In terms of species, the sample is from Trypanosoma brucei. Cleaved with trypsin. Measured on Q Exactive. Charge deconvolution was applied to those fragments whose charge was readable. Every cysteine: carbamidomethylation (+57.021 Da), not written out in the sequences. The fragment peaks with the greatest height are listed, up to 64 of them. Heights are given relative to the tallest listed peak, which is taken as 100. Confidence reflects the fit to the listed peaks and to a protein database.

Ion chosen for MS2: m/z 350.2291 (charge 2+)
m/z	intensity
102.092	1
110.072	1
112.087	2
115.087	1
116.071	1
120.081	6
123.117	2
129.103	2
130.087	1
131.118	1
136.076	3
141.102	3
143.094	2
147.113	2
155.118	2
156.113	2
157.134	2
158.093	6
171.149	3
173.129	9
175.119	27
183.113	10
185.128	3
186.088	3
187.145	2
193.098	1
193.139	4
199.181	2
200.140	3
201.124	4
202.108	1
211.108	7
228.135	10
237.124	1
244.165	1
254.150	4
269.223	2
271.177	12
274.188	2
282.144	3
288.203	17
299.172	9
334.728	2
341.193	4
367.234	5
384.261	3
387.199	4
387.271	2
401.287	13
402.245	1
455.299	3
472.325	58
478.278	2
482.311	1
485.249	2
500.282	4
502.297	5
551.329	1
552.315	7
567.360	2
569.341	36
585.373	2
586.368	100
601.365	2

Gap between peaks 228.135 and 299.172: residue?
The gap is 71.037, which matches alanine (A), residue mass 71.037.

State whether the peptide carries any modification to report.
Negative.

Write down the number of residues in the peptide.
Residues: 7.

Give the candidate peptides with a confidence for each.
GAVALLR (0.95)

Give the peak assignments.
y4 = 472.325 | y1 = 175.119 | y2 = 288.203 | y3 = 401.287 | y2-NH3 = 271.177 | b3 = 228.135 | b4 = 299.172 | y1-NH3 = 158.093 | y3-NH3 = 384.261 | a3 = 200.140 | y4-NH3 = 455.299 | immonium R-NH3 = 112.087

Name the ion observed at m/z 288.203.
Ion: y2. m/z: 288.203. Corresponds to the last 2 residues (LR), charge 1+.

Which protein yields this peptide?
Serine/threonine-protein phosphatase (Tb04.29M18.230, Q583K6), residues 375 to 381.